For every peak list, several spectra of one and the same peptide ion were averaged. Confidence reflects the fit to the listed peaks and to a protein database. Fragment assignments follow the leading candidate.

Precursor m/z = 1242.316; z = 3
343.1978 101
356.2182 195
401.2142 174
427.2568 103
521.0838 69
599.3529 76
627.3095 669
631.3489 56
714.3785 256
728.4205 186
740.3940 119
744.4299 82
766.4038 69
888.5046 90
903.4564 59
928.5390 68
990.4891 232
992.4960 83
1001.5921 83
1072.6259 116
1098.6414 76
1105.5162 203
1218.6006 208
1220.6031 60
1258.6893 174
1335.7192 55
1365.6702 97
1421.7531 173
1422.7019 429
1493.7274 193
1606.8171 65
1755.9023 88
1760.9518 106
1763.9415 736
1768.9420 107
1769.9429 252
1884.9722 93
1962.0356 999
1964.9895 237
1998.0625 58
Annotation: 1763.9415 is y16, 1258.6893 is y12, 1421.7531 is y13, 1072.6259 is y10, 343.1978 is TLQ internal, 888.5046 is y8, 1001.5921 is y9, 766.4038 is y14-H2O^2
Likeliest peptide: AYAGYIAIN[+0.9840]ISSPN[+0.9840]TPGLRTLQYGEALDDLLTAIK (tentative)

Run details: Sample: Escherichia coli. The method of fragmentation was HCD.